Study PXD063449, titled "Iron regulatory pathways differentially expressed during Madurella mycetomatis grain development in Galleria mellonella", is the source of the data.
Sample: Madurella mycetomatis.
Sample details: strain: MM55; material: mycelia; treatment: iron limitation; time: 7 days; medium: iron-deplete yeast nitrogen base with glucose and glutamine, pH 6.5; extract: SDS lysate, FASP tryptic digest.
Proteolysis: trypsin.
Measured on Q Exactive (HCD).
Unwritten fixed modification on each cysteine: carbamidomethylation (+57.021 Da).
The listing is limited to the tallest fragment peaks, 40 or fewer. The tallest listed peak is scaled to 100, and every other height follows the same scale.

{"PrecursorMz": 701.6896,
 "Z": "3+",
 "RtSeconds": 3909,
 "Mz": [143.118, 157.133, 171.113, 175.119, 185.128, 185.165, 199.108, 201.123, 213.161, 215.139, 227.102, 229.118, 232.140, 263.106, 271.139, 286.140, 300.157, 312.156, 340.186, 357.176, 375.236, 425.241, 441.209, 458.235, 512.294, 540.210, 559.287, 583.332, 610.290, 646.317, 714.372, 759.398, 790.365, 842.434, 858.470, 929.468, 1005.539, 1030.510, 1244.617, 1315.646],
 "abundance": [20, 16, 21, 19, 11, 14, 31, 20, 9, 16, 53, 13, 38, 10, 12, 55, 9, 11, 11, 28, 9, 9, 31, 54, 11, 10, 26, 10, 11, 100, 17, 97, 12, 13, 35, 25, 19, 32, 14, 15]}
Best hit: ALPELTYADVTSQMAHSLR (confident)
PTMs: none; Mass error: +0.2 ppm; Intensity explained: 21%; Source protein: asparaginase (MMYC01_210472, A0A175VP17); Organism: Madurella mycetomatis; Precursor neutral mass: 2102.047 Da; Termini: one end was not made by the enzyme; Order not fixed by the main ion series: A1-L2, P3-Y7, D9-V10, S17-L18
Interpreted peaks: y1 +R at 175.12; y3 +SL at 375.24; y4 +H at 512.29; y5 +A at 583.33; y6 +M at 714.37; y7 +Q at 842.43; y8 +S at 929.47; y9 +T at 1030.51; y11 +DV at 1244.62; y12 +A at 1315.65; b2 +AL at 185.13; a2 at 157.13; internal-LPE at 340.19
Likely co-fragmented peptide: GLDLAAQAGNDAFVISTPEGR [z=3] - b2 at 171.11; y2 at 232.14; b3 at 286.14; y4 at 458.24; y5 at 559.29; y6 at 646.32; y7 at 759.40; y8 at 858.47; y9 at 1005.54